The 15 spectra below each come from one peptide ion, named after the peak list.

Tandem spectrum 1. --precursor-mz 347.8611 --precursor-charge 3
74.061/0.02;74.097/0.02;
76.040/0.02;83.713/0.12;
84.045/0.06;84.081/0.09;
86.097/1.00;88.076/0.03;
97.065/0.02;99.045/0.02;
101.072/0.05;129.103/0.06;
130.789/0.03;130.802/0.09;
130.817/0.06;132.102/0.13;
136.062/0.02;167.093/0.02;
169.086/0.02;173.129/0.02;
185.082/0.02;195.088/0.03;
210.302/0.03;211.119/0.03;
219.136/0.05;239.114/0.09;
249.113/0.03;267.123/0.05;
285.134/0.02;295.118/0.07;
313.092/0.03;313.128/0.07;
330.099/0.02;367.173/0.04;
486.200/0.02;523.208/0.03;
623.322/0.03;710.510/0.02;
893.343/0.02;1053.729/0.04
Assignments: 132.102: y1 +L, 219.136: y2 +S, 239.114: b2 +TH, 367.173: b3 +Q, 623.322: b5 +KQ, 74.061: a1, 211.119: a2, 84.045: imm Q-NH3, 84.081: imm K-NH3, 86.097: imm L/I, 101.072: imm Q
First choice: THQKQISSL, probability 0.99
Modifications: none
Molecular formula: C44H76N14O15
Precursor neutral mass: 1040.561 Da

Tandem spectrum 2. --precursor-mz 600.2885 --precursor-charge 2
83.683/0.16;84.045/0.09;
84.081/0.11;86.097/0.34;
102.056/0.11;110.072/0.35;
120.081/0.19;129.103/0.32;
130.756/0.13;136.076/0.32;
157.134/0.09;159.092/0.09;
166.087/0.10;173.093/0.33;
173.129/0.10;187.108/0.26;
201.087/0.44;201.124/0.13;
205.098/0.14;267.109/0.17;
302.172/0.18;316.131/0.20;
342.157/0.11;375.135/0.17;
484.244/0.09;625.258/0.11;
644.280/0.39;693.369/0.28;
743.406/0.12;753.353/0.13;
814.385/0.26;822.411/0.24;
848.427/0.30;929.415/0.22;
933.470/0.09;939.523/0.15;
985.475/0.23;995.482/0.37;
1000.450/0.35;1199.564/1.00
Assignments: 205.098: y1 +W, 933.470: y7, 267.109: b2 +HE, 625.258: b5 +QET, 753.353: b6 +K, 995.482: b8 +LE, 316.131: y2-H2O, 848.427: b7-H2O, 1199.564: prec, 84.045: imm E-H2O, 84.081: imm K-NH3, 86.097: imm L/I, 102.056: imm E, 110.072: imm H, 159.092: imm W
First choice: HEQETKLEW, probability 0.99
Modifications: none
Molecular formula: C53H78N14O18
Precursor neutral mass: 1198.562 Da

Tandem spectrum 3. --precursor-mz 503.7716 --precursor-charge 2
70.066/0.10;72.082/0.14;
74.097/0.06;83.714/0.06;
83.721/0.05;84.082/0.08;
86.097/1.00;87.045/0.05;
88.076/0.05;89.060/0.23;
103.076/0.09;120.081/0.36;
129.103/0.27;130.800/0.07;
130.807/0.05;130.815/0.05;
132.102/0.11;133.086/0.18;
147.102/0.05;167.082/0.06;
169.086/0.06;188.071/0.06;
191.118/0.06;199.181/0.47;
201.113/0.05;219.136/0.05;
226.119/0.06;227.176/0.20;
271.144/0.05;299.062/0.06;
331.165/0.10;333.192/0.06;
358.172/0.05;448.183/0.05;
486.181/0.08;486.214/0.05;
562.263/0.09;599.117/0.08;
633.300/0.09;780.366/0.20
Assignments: 333.192: y2 +KW, 562.263: y5 +GGD, 633.300: y6 +A, 780.366: y7 +F, 227.176: b2 +II, 199.181: a2, 358.172: int(GGDK), 84.082: imm K-NH3, 86.097: imm L/I, 120.081: imm F
First choice: IIFAGGDKW, probability 0.99
Modifications: none
Molecular formula: C49H71N11O12
Precursor neutral mass: 1005.529 Da

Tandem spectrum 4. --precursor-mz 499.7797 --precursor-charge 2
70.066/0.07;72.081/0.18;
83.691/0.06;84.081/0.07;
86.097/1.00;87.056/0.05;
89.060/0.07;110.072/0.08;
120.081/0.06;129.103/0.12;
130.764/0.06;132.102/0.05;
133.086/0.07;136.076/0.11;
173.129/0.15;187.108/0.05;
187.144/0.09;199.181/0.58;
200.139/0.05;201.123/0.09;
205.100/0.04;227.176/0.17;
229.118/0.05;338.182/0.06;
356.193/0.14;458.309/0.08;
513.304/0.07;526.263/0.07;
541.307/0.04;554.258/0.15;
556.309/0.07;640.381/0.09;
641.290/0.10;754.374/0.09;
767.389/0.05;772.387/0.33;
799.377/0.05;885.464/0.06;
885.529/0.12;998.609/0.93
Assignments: 132.102: y1 +L, 356.193: y3 +HS, 556.309: y5 +SL, 772.387: y7 +SE, 885.464: y8 +L, 227.176: b2 +IL, 201.123: y2-H2O, 338.182: y3-H2O, 754.374: y7-H2O, 199.181: a2, 86.097: imm L/I, 110.072: imm H
First choice: ILSESLHSL, probability 0.99
Modifications: none
Molecular formula: C44H75N11O15
Precursor neutral mass: 997.545 Da

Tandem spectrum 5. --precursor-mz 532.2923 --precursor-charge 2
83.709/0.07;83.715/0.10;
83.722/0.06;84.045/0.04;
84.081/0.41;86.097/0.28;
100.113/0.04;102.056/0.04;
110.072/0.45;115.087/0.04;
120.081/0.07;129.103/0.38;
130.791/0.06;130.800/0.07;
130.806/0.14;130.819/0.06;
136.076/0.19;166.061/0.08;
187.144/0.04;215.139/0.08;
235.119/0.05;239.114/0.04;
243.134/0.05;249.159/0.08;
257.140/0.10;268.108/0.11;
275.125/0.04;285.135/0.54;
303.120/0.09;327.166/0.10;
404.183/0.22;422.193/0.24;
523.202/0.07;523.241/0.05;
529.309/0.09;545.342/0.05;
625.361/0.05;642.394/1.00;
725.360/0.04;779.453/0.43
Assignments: 545.342: y5, 642.394: y6 +P, 779.453: y7 +H, 285.135: b2 +FH, 422.193: b3 +H, 625.361: y6-NH3, 404.183: b3-H2O, 257.140: a2, 235.119: int(HP), 275.125: int(HH), 86.097: imm L/I, 110.072: imm H, 120.081: imm F
First choice: FHHPSAVRL, probability 0.90
Modifications: none
Molecular formula: C49H74N16O11
Precursor neutral mass: 1062.570 Da

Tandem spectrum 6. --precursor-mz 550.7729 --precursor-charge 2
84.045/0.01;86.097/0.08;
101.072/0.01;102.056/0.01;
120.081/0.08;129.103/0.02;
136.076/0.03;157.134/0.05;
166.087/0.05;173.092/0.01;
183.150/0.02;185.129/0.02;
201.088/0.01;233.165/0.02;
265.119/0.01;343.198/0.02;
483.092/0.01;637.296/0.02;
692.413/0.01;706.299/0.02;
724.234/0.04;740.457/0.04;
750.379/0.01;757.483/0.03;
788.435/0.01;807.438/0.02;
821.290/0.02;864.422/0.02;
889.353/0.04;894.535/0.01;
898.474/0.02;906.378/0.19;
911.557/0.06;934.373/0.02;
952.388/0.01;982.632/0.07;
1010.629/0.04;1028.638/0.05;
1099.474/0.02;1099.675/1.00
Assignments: 166.087: y1 +F, 637.296: b6, 750.379: b7 +L, 864.422: b8 +N, 84.045: imm E-H2O, 86.097: imm L/I, 102.056: imm E, 120.081: imm F
First choice: GEAHLELNAF, probability 0.90
Modifications: none
Molecular formula: C49H73N13O16
Precursor neutral mass: 1099.531 Da

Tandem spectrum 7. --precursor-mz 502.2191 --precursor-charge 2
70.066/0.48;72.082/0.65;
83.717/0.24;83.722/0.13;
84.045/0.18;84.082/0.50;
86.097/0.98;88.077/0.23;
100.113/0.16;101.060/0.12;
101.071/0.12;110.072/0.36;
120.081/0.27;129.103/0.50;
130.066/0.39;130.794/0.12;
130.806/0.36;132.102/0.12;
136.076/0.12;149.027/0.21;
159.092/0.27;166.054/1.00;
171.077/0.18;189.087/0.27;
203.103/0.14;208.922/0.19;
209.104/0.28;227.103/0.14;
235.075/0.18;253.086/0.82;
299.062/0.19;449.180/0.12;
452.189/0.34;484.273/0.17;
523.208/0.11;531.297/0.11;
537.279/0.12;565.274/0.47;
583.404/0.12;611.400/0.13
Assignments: 166.054: y1 +M[Oxidation], 253.086: y2 +S, 209.104: b2 +AH, 452.189: b5 +DGA, 565.274: b6 +L, 189.087: y2-CH4SO, 235.075: y2-H2O, 537.279: a6, 86.097: imm L/I, 110.072: imm H, 159.092: imm W
First choice: AHDGALWSM[Oxidation], probability 0.99
Modifications: oxidation on M9
Molecular formula: C43H62N12O14S
Precursor neutral mass: 1002.424 Da

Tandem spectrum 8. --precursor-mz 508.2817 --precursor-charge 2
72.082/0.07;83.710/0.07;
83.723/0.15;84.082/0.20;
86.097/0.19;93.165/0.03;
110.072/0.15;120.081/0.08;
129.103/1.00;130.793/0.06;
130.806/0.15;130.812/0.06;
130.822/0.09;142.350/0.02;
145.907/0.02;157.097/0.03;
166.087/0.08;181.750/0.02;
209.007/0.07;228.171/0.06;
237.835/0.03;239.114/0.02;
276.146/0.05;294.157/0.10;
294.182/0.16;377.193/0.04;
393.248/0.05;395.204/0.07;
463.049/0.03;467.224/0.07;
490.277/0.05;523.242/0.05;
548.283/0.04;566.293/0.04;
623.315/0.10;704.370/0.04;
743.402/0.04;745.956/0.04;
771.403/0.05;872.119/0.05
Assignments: 166.087: y1 +F, 294.182: y2 +K, 393.248: y3 +V, 157.097: b2 +GV, 294.157: b3 +H, 395.204: b4 +T, 623.315: b6 +ID, 276.146: b3-H2O, 377.193: b4-H2O, 490.277: b5-H2O, 704.370: b7-H2O, 129.103: a2, 228.171: int(VK), 239.114: int(HT), 467.224: int(HTID), 72.082: imm V, 84.082: imm K-NH3, 86.097: imm L/I, 110.072: imm H, 120.081: imm F
First choice: GVHTIDVKF, probability 0.99
Modifications: none
Molecular formula: C47H74N12O13
Precursor neutral mass: 1014.549 Da

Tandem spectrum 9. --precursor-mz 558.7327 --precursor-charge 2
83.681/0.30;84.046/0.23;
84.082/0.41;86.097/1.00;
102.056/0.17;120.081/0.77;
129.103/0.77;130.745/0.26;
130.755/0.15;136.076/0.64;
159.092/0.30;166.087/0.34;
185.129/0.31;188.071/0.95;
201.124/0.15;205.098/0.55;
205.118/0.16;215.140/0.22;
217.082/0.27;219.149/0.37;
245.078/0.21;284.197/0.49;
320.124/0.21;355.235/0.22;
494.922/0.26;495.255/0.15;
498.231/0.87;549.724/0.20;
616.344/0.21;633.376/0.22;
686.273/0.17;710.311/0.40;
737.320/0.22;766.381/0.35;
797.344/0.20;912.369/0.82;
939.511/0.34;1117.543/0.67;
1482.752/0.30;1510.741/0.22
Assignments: 205.098: y1 +W, 320.124: y2 +D, 498.231: b4, 710.311: b6 +PD, 797.344: b7 +S, 912.369: b8 +D, 549.724: prec-H2O^2+, 102.056: imm E, 159.092: imm W
First choice: REPDPDSDW, probability 0.99
Modifications: none
Molecular formula: C47H65N13O19
Precursor neutral mass: 1115.451 Da

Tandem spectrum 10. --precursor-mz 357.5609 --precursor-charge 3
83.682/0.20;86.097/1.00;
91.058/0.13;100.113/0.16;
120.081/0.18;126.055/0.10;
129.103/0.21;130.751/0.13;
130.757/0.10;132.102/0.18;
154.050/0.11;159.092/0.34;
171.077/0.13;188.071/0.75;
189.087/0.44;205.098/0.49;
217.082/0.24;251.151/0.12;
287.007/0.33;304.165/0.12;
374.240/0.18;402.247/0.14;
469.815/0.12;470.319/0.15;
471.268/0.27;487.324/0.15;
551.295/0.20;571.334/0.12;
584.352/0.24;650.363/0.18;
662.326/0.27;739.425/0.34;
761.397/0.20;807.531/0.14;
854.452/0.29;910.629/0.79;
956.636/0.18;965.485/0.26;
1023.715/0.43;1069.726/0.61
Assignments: 132.102: y1 +L, 374.240: y3 +KN, 487.324: y4 +L, 471.268: b4, 584.352: b5 +I, 469.815: y8-H2O^2+, 86.097: imm L/I
First choice: NISRILKNL, probability 0.85 or KRGEIIGKGL, probability 0.10
The fragments do not clearly separate these candidates.
Modifications: none
Molecular formula: C47H87N15O13
Precursor neutral mass: 1069.661 Da

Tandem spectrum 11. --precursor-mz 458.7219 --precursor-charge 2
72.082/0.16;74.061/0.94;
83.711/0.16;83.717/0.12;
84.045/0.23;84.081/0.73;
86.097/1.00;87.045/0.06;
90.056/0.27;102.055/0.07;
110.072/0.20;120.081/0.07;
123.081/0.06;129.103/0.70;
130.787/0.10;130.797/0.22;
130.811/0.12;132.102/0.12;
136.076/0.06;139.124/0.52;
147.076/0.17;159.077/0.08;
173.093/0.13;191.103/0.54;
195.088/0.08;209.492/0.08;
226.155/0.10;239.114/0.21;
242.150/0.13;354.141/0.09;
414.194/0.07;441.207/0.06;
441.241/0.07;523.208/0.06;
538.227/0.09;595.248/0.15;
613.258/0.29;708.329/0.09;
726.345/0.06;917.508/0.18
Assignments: 90.056: y1 +A, 191.103: y2 +T, 239.114: b2 +TH, 354.141: b3 +D, 613.258: b6 +TTG, 726.345: b7 +L, 414.194: b8^2+ +T, 173.093: y2-H2O, 538.227: b5-H2O, 595.248: b6-H2O, 708.329: b7-H2O, 74.061: a1, 159.077: int(TG), 86.097: imm L/I, 110.072: imm H
First choice: THDTTGLTA, probability 0.99
Modifications: none
Molecular formula: C37H61N11O16
Precursor neutral mass: 915.429 Da

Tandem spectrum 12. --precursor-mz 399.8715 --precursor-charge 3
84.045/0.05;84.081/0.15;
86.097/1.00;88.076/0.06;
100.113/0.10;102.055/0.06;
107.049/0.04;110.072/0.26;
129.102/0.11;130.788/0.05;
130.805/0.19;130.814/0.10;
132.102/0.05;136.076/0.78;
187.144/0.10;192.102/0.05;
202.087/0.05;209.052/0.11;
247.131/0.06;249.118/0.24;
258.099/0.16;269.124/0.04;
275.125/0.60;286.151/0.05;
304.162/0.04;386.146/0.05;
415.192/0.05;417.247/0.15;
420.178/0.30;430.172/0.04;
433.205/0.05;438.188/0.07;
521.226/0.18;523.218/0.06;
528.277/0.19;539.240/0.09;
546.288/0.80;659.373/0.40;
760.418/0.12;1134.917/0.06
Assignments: 132.102: y1 +L, 417.247: y3 +RE, 546.288: y4 +E, 659.373: y5 +I, 760.418: y6 +T, 275.125: b2 +HH, 438.188: b3 +Y, 539.240: b4 +T, 528.277: y4-H2O, 420.178: b3-H2O, 521.226: b4-H2O, 247.131: a2, 286.151: int(ER), 415.192: int(ERE), 84.045: imm E-H2O, 86.097: imm L/I, 102.055: imm E, 110.072: imm H, 136.076: imm Y
First choice: HHYTIEREL, probability 0.99
Modifications: none
Molecular formula: C53H80N16O16
Precursor neutral mass: 1196.593 Da

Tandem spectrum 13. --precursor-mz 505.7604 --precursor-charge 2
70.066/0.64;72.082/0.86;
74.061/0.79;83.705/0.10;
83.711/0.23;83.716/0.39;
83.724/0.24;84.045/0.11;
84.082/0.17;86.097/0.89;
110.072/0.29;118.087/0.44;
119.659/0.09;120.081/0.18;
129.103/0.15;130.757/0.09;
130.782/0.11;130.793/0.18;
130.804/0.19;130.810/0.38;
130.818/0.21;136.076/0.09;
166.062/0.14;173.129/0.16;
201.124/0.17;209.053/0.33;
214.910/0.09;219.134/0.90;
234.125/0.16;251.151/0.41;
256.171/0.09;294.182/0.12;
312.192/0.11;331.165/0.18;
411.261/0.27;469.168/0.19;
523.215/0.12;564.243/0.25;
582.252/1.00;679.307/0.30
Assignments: 118.087: y1 +V, 219.134: y2 +T, 251.151: b2 +IH, 582.252: b5 +SED, 679.307: b6 +P, 201.124: y2-H2O, 411.261: y4-H2O, 564.243: b5-H2O, 294.182: int(PLT-H2O), 312.192: int(PLT), 469.168: int(HSED), 70.066: imm P, 72.082: imm V, 74.061: imm T, 84.045: imm E-H2O, 86.097: imm L/I, 110.072: imm H
First choice: IHSEDPLTV, probability 0.99
Modifications: none
Molecular formula: C44H71N11O16
Precursor neutral mass: 1009.506 Da

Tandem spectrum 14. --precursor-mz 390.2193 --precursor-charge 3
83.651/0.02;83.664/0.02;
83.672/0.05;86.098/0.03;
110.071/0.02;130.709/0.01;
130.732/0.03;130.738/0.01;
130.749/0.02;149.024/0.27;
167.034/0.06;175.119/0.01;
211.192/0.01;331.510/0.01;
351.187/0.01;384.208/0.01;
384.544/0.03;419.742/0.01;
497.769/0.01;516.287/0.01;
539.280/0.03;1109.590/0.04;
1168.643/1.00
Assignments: 175.119: y1 +R, 516.287: y4 +NVQ, 384.208: b6^2+, 497.769: b8^2+ +VQ, 539.280: b4-NH3, 384.544: prec-NH3^3+, 1168.643: prec
First choice: RRWGPNVQR, probability 0.90
Modifications: none
Molecular formula: C50H81N21O12
Precursor neutral mass: 1167.636 Da

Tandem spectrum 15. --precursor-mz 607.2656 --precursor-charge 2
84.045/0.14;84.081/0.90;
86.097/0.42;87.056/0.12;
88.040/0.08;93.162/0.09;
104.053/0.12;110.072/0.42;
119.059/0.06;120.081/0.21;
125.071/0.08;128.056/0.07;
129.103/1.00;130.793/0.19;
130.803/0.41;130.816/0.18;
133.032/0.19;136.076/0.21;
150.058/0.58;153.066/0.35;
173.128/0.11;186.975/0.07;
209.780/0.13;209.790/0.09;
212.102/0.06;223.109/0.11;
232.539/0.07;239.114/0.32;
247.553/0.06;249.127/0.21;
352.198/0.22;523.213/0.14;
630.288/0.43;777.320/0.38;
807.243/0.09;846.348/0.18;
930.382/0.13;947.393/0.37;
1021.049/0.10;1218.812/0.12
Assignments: 150.058: y1 +M, 249.127: y2 +V, 239.114: b2 +TH, 352.198: b3 +I, 630.288: b5 +YD, 777.320: b6 +M[Oxidation], 846.348: b7-H2O, 947.393: b8-H2O, 86.097: imm L/I, 88.040: imm D, 104.053: imm M, 110.072: imm H, 136.076: imm Y
First choice: THIYDM[Oxidation]STVM, probability 0.99
Modifications: oxidation on M6
Molecular formula: C51H80N12O18S2
Precursor neutral mass: 1212.517 Da

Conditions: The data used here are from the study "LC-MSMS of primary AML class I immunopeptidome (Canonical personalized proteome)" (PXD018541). The analysed material came from Homo sapiens. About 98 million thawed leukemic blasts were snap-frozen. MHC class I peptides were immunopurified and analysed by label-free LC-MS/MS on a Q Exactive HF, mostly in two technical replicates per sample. No enzymatic digestion preceded the measurement of these peptides. Mass spectrometer: Q Exactive HF.